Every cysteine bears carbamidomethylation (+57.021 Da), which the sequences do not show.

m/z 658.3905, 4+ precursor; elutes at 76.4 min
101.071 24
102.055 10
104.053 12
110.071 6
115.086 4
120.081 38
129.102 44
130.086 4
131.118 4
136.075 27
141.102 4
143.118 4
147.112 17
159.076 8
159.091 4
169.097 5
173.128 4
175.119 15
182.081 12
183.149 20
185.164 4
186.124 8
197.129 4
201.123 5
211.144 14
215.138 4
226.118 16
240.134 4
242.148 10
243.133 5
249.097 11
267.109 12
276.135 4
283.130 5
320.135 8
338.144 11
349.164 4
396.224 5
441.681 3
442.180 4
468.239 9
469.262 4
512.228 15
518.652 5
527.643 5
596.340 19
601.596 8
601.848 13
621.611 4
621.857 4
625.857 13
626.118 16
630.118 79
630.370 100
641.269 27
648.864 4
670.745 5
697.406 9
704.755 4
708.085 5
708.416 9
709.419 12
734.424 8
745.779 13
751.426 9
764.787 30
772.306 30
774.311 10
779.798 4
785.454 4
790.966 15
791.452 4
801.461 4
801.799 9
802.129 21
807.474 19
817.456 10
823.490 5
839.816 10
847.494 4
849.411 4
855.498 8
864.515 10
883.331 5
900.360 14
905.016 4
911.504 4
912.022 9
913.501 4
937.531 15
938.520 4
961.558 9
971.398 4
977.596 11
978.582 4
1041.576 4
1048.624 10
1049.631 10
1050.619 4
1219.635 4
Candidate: LPQGLSFAKRLQQLIEVLKGKTY (prob. 99%)
Chemical formula: C122H204N32O32
Monoisotopic mass: 2629.5319 Da
Precursor error: +0.4 ppm
Matched intensity: 48%
Cleavages seen: 14 of 22
Protein: Acrosin (ACR, P10323)
Protein's organism: Homo sapiens
Observed mass: 2629.533 Da
What each peak is: 630.370 y22++++ M+1, 630.118 y22++++, 120.081 immonium F, 764.787 y20+++, 136.075 immonium Y, 101.071 immonium Q, 183.149 a2+, 807.474 y21+++, 596.340 b6+, 790.966 b14++, 937.531 y8+, 211.144 b2+, 745.779 y19+++, 709.419 y6+, 182.081 y1+, 102.055 immonium E, 839.816 y22+++, 708.416 y18+++ M+1, 468.239 y4+, 961.558 b17++, 912.022 b16++, 734.424 b13++, 396.224 b4+, 283.130 y2+, 527.643 b14+++, 708.085 y18+++, 1050.619 y9+, 791.452 y7-NH3+, 469.262 y8++, 847.494 b15++

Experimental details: The biological material was derived from Homo sapiens. Sample conditions: material: ejaculated spermatozoa. Fragmentation by HCD.